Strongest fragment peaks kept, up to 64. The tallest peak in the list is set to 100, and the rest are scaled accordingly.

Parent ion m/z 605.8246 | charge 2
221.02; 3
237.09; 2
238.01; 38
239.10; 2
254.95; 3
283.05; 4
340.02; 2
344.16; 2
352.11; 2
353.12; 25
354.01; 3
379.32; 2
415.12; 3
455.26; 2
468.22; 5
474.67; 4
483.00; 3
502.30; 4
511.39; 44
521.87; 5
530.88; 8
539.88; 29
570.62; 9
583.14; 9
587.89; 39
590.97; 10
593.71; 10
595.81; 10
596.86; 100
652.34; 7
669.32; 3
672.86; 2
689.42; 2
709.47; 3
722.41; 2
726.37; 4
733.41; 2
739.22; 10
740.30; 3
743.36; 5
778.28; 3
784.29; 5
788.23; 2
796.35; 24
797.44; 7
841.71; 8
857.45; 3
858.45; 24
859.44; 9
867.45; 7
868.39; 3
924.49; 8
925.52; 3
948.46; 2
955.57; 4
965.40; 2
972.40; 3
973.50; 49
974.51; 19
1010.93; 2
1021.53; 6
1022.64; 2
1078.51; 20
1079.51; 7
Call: K(+4)GPGAGSALDDGR(+6)
Chance of being right: 0.99
Lower-ranked matches: -
PTMs: a SILAC label on K1 and a heavy SILAC label on R13
Formula: C42[13C]6H77[2H]4N17O19
Error: -0.0 ppm
Cleavages seen: 10 of 12
What each peak is: 221.02 y2-NH3; 238.01 y2; 353.12 y3; 354.01 y3 isotope; 415.12 b5; 455.26 b6-NH3; 468.22 y4; 511.39 y11²⁺; 530.88 y12-H2O²⁺; 539.88 y12²⁺; 596.86 p-H2O²⁺; 652.34 y6; 722.41 y7-NH3; 726.37 b9-NH3; 739.22 y7; 740.30 y7 isotope; 743.36 b9; 778.28 y8-H2O; 796.35 y8; 797.44 y8 isotope; 858.45 b10; 859.44 b10 isotope; 867.45 y9; 868.39 y9 isotope; 924.49 y10; 925.52 y10 isotope; 955.57 b11-H2O; 973.50 b11; 974.51 b11 isotope; 1021.53 y11; 1022.64 y11 isotope; 1078.51 y12; 1079.51 y12 isotope

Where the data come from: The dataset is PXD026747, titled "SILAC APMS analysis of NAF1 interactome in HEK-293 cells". Sample species: Homo sapiens. The sample: strain: Flp-In T-REx 293; material: cells; time: 3 h induction. The peptides come from proteins digested with trypsin. Run on LTQ Orbitrap Elite. Fragments were measured at unit resolution, so match them within 0.5 m/z.